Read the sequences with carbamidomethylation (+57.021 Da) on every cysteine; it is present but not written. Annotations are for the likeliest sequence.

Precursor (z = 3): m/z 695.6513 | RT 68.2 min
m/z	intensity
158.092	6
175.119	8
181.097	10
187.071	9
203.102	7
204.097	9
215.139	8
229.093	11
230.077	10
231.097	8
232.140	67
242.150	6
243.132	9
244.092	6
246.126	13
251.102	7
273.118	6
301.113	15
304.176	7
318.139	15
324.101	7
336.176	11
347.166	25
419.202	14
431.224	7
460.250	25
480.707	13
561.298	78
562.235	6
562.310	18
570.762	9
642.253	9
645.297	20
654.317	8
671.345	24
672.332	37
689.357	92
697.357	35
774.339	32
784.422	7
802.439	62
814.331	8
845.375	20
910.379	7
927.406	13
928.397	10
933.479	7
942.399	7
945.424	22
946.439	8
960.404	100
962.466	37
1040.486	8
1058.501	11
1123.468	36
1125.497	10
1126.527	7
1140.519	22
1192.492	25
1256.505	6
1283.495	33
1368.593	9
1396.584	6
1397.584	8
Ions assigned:
  175.119 y1
  232.140 y2
  347.166 y3
  460.250 y4
  561.298 y5
  689.357 y6
  802.439 y7
  962.466 y8
  304.176 b2
  419.202 b3
  645.297 b5
  774.339 b6
  845.375 b7
  960.404 b8
  480.707 b8 2+
  1123.468 b9
  562.235 b9 2+
  1283.495 b10
  642.253 b10 2+
  1396.584 b11
  927.406 b15 2+
  158.092 y1-NH3
  671.345 y6-H2O
  672.332 y6-NH3
  336.176 y6-H2O 2+
  784.422 y7-H2O
  942.399 b8-H2O
  1368.593 a11
  187.071 int(AD)
  215.139 int(TL)
  242.150 int(IQ)
  324.101 int(YC)
  1397.584 b11 isotope
Peptide: FRDPEEADYCIQTLDGR [0.99]
Mods: only the fixed ones; Calculated mass: 2083.9269 Da; Bonds covered: 14 of 16; Source protein: 17S U2 SnRNP complex component HTATSF1 (HTATSF1, O43719); Residues: 319-335; Taxon: Homo sapiens; Precursor neutral mass: 2083.932 Da; Order not fixed by the main ion series: F1-R2, P4-E5

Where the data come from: The sample is from Homo sapiens. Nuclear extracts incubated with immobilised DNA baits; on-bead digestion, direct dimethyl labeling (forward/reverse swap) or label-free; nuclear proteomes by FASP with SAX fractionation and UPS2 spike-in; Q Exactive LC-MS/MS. Sample conditions: strain: K562; treatment: none (nuclear proteome); extract: nuclear extract, FASP digest; method: label-free, SAX fractionation; fraction: SAX pH 3. Fragmented using HCD.